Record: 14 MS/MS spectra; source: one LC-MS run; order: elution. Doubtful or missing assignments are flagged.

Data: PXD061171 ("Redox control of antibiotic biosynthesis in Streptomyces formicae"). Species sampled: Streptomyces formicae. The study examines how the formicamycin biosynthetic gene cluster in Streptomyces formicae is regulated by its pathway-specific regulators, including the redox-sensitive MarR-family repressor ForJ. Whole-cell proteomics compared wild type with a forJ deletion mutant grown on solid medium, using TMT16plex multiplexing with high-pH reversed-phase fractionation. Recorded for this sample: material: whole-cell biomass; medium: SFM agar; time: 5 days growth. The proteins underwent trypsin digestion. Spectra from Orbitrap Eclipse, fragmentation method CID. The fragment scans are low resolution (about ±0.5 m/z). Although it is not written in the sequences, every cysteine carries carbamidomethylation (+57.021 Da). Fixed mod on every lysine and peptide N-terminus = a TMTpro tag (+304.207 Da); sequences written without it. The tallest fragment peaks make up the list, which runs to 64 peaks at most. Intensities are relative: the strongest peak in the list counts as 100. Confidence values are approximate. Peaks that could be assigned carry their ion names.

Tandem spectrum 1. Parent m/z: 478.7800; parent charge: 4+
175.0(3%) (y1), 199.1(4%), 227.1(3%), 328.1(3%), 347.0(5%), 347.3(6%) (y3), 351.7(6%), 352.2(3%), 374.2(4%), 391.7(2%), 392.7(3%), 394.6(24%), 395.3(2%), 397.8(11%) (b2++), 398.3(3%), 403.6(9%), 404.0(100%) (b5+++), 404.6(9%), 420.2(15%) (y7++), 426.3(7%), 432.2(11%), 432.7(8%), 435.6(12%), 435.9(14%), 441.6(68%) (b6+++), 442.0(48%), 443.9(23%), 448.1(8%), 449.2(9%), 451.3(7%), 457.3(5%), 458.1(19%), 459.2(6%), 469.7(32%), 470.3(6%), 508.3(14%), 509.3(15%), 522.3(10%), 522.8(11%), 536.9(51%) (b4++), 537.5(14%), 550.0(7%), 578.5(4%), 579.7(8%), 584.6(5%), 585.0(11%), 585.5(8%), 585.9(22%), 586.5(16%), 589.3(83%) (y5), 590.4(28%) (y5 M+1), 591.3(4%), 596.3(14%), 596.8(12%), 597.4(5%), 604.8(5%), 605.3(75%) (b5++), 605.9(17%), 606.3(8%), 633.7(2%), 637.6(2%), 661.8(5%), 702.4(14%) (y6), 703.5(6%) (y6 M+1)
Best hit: GKYDHLLETAR as its M+1 isotope, probability 98%
Bonds covered: 6 of 10; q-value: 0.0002

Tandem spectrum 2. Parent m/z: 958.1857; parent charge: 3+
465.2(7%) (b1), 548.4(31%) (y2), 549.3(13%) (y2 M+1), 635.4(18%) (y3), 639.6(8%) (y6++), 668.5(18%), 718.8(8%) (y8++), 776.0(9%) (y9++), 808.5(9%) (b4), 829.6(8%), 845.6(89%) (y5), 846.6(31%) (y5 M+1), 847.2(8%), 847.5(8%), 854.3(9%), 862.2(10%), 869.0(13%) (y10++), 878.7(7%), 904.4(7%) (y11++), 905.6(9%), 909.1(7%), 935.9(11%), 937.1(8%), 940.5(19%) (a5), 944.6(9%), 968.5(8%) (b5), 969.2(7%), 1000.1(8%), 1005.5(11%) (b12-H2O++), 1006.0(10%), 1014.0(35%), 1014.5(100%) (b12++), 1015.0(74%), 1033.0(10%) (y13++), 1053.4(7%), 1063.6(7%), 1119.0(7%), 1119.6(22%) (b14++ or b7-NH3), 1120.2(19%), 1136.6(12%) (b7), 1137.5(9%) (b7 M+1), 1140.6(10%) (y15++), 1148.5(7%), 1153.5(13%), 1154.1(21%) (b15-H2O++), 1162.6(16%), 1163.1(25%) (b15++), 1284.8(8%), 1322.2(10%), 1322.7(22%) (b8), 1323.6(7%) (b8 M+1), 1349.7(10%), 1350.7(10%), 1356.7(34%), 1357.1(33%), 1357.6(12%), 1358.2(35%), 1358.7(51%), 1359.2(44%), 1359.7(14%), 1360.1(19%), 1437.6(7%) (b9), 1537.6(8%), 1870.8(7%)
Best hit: CQSQCPAWN[Deamidated]TGKPLSPK, probability 60% or CQSQCPAWNTGKPLSPK as its M+1 isotope, probability 25%
The 1 Da shift has two readings: isotope or deamidation.

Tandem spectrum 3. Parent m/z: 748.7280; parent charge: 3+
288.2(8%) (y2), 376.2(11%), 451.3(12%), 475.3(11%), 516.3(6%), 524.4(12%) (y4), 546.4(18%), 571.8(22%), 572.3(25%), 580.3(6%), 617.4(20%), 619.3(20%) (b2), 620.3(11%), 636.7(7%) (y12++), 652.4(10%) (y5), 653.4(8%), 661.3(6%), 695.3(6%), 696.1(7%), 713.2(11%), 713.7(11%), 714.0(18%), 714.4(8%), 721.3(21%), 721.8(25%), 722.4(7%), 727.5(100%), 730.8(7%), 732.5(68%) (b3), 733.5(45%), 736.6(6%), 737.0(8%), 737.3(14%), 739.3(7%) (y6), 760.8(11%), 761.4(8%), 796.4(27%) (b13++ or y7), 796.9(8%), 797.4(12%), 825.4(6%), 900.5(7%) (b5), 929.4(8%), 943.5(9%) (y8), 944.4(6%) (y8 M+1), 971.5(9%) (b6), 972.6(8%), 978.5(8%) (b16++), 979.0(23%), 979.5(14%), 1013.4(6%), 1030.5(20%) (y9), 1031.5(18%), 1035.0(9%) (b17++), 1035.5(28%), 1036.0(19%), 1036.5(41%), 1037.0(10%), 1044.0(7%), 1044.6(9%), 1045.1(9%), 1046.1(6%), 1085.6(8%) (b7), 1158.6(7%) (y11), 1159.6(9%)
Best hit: WQIPAANGASM[Oxidation]GSQHVLR as its M+1 isotope, probability 99%
Bonds covered: 12 of 17; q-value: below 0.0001

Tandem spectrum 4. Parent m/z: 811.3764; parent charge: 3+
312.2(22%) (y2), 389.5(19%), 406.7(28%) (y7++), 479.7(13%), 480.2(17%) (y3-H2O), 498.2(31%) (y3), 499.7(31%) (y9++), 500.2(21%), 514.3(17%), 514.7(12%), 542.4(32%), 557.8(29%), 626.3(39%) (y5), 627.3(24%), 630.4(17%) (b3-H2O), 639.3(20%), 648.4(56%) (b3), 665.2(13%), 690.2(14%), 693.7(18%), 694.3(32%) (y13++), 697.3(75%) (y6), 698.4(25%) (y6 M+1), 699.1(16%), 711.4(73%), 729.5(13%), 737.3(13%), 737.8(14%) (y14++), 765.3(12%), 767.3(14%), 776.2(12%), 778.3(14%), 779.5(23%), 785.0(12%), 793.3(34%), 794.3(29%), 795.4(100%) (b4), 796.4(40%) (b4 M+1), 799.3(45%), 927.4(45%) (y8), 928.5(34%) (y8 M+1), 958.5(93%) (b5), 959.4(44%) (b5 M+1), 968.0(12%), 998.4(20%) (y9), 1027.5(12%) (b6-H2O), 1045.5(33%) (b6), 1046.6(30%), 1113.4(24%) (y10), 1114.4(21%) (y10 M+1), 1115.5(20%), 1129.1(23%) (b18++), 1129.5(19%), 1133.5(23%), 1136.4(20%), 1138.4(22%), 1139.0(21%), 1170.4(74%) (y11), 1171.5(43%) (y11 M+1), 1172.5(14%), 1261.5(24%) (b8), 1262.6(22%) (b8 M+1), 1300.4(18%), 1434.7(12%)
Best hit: ELTFYSSEGDADDAGAWHR as its M+1 isotope, probability 99%
Bonds covered: 14 of 18; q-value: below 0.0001

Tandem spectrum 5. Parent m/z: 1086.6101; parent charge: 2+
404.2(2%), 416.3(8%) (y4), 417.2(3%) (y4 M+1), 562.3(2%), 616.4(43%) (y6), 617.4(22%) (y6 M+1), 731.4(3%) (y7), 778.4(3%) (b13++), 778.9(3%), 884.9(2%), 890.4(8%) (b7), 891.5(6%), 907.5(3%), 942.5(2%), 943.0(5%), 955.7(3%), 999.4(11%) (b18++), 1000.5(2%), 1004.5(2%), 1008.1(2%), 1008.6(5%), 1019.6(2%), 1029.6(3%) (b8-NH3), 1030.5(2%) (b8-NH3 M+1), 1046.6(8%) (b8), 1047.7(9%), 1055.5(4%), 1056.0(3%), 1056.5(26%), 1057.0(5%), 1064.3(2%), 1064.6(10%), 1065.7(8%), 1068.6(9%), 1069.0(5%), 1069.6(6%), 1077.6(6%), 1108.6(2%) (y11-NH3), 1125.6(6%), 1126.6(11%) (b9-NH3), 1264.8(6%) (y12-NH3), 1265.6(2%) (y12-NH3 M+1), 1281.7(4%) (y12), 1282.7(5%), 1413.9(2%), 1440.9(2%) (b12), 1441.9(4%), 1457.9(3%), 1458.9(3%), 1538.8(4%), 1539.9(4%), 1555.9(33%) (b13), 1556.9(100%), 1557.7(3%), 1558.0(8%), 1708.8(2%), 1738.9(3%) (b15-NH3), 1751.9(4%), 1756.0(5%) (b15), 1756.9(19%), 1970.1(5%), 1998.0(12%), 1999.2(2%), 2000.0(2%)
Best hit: VGTAGAERPALLDAEGALR as its M+1 isotope, probability 99%
Bonds covered: 6 of 18; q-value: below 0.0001

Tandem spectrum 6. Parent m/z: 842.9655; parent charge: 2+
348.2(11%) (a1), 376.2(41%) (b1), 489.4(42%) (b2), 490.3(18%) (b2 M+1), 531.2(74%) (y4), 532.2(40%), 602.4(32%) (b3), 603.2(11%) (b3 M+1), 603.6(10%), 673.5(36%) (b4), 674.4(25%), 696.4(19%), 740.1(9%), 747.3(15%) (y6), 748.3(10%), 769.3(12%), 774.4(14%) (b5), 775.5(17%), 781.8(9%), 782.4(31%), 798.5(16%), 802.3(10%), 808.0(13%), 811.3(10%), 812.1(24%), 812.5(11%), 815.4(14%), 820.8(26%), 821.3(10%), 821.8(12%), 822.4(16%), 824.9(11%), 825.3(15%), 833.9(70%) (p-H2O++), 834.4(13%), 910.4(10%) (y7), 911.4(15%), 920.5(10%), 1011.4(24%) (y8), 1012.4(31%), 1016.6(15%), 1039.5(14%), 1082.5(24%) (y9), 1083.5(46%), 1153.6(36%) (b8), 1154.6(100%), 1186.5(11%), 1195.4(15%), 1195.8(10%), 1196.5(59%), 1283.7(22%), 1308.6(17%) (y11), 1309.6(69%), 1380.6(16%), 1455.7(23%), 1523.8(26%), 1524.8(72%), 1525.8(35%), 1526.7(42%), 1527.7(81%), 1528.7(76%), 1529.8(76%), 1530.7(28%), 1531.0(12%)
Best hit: ALLATYTDEQVR as its M+1 isotope, probability 98%
Bonds covered: 7 of 11; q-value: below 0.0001

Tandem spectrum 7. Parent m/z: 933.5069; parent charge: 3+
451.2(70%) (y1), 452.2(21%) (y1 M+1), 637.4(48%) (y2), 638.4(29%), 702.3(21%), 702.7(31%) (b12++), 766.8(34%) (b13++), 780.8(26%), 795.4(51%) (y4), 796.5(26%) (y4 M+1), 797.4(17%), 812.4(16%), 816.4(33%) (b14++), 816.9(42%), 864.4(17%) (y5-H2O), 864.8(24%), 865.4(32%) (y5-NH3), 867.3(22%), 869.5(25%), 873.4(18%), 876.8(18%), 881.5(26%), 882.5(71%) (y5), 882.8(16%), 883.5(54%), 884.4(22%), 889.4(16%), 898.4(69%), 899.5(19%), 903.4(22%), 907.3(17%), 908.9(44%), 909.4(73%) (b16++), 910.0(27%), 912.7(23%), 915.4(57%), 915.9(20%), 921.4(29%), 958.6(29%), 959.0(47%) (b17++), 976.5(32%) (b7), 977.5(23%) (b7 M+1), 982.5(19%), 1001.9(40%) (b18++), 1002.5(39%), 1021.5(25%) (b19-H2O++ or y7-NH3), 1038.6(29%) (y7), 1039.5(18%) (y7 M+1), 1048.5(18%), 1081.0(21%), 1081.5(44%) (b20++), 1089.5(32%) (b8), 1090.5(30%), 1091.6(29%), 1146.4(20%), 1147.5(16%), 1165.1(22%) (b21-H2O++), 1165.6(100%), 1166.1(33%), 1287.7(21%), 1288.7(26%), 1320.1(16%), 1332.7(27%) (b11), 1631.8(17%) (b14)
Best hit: EVGTDGILGGQ[Deamidated]AEVQGVSGTWK as its M+1 isotope, probability 70% or EVGTDGILGGQAEVQGVSGTWK as its M+2 isotope, probability 20%
The 1 Da shift has two readings: isotope or deamidation.

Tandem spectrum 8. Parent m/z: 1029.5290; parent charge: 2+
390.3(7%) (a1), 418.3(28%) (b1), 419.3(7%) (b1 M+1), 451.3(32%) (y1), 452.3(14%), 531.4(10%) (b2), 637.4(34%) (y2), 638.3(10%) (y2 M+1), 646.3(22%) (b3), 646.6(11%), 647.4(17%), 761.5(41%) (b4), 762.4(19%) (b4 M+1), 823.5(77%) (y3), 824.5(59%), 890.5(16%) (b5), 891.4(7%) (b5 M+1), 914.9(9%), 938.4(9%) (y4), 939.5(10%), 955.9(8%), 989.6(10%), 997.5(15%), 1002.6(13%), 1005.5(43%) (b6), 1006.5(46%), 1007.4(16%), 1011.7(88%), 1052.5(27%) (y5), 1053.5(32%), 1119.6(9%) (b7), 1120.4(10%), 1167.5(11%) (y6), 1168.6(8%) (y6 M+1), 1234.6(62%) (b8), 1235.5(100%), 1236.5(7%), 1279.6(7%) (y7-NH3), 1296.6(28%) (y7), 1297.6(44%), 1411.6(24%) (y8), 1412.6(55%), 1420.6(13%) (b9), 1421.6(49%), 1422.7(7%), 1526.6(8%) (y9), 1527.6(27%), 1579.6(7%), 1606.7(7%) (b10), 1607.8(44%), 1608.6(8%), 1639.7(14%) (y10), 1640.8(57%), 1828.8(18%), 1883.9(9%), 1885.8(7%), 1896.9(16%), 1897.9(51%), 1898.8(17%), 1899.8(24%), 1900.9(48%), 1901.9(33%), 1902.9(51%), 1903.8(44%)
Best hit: IIDDEDNDWWK as its M+1 isotope, probability 99%
Bonds covered: 10 of 10; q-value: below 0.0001

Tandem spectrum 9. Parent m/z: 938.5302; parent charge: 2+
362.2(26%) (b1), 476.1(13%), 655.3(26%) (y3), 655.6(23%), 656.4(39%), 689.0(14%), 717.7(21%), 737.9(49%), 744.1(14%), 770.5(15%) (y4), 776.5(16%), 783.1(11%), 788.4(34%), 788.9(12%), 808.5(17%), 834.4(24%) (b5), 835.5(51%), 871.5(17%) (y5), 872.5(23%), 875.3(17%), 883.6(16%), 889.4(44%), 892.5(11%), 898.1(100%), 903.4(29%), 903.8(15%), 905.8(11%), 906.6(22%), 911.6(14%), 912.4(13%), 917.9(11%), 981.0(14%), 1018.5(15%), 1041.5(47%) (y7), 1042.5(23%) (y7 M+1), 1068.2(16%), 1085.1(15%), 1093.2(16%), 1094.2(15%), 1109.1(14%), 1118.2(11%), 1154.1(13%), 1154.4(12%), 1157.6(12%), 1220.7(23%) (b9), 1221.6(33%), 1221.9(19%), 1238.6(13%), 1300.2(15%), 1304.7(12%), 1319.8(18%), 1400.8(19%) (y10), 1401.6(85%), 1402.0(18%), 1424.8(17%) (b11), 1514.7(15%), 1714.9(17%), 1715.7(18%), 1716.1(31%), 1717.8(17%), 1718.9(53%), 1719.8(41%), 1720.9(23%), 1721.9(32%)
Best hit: GLPFDAVTDFGK as its M+1 isotope, probability 90%
Bonds covered: 7 of 11; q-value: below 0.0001

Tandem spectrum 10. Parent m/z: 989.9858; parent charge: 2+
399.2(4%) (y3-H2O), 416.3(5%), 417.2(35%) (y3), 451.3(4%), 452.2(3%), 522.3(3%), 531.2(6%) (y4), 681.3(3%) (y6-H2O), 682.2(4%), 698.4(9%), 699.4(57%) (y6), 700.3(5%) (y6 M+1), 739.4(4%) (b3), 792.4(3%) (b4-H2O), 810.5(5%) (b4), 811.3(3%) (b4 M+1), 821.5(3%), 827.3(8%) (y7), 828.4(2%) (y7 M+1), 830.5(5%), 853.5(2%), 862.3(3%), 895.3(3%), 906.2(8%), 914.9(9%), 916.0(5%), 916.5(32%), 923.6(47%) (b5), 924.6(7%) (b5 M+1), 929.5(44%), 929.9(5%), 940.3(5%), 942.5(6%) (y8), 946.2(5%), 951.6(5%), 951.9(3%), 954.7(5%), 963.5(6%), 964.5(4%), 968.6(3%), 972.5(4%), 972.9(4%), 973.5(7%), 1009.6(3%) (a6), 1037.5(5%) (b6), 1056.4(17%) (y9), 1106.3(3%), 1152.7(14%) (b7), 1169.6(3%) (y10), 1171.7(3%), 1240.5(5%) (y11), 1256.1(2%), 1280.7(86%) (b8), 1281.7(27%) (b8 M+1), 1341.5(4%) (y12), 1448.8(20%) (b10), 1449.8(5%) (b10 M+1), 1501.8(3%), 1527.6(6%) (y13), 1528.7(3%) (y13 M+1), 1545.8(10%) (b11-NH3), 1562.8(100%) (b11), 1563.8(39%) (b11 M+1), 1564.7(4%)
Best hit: FWTAINDQPANPWN[Deamidated], probability 80% or FWTAINDQPAN[Deamidated]PWN, probability 15%
These differ only in where the modification sits.

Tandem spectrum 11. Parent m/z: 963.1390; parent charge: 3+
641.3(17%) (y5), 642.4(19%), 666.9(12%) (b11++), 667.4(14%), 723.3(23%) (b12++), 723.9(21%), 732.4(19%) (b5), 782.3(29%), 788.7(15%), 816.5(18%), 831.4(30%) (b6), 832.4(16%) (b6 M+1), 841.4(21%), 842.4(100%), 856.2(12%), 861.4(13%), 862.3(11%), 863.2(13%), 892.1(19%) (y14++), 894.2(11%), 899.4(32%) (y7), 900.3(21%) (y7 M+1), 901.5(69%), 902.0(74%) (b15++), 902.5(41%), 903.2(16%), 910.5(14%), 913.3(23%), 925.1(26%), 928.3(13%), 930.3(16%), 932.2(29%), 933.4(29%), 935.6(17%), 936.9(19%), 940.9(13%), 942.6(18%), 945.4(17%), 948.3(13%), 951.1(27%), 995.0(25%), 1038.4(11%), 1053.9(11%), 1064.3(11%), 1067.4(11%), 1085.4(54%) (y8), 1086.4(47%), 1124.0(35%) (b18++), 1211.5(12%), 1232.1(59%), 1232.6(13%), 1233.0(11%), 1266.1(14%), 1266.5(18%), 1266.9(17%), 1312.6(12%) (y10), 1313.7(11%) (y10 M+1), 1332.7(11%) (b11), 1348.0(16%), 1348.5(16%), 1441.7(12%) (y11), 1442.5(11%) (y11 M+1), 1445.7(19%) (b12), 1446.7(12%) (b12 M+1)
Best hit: AEGAVVSGEDLIEQVWEEDTSYR as its M+1 isotope, probability 90%
Bonds covered: 9 of 22; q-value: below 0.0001

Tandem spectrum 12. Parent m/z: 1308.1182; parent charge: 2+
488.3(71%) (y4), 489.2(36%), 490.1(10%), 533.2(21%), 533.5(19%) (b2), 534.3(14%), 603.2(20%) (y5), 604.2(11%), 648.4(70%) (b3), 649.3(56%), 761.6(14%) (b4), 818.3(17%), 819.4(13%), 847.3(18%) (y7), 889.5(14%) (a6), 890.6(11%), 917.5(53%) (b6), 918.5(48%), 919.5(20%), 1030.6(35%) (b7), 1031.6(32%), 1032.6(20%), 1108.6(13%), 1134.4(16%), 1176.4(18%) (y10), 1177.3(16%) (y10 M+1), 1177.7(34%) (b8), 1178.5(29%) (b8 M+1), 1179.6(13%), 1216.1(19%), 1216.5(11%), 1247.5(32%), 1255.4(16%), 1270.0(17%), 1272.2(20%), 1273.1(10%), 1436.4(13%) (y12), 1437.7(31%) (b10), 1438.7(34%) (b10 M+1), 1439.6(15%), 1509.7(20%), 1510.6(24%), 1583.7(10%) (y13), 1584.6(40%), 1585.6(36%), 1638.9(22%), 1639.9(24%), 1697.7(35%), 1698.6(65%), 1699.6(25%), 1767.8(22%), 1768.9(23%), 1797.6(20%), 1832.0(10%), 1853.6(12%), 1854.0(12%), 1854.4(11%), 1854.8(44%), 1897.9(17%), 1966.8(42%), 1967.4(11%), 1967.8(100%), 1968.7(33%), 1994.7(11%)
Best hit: IDDLGVLFEMAEEEDDPDTR as its M+2 isotope, probability 99%
Bonds covered: 10 of 19; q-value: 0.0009

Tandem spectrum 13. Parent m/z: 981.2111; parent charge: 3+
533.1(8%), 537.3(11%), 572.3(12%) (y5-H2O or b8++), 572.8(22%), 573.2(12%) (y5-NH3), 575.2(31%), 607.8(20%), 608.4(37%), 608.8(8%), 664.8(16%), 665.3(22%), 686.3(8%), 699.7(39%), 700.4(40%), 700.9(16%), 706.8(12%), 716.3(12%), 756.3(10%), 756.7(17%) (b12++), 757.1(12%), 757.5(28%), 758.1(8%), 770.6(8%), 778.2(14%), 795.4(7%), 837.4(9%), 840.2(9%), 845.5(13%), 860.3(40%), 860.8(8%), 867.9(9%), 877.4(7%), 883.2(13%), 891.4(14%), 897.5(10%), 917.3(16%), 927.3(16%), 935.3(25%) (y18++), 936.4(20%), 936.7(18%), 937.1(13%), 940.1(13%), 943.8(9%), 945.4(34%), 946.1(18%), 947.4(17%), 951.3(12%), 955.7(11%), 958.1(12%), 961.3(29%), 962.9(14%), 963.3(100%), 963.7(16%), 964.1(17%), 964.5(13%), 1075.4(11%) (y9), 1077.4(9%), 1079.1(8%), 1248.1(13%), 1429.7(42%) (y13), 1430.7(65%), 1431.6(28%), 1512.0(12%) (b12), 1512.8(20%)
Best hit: LDVLVNNAAIAIPGTVEQLDAASWR as its M+1 isotope, probability 45% or LDVLVNN[Deamidated]AAIAIPGTVEQLDAASWR, probability 10% or LDVLVN[Deamidated]NAAIAIPGTVEQLDAASWR, probability 5%
The 1 Da shift has two readings: isotope or deamidation.

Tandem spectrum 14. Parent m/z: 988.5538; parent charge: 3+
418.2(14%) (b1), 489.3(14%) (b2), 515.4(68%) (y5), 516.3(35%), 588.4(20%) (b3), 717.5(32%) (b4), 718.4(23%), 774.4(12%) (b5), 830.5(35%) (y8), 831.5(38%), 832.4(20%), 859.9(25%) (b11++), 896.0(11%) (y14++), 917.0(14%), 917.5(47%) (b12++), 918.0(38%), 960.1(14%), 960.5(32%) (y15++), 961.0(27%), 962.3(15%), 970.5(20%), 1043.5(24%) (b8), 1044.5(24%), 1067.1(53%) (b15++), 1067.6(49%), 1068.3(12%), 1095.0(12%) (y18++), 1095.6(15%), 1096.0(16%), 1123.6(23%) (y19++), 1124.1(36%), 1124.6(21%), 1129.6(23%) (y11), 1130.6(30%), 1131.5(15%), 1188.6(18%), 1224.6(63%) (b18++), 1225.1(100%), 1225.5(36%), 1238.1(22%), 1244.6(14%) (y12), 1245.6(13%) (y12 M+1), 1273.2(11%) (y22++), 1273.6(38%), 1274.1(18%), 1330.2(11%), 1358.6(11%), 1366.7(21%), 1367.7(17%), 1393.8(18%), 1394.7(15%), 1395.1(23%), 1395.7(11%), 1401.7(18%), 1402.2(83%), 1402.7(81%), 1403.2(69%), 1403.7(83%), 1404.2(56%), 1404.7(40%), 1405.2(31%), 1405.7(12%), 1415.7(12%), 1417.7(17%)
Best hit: LAVEGPGDELKDLADTVDGLLGR as its M+2 isotope, probability 99%
Bonds covered: 11 of 22; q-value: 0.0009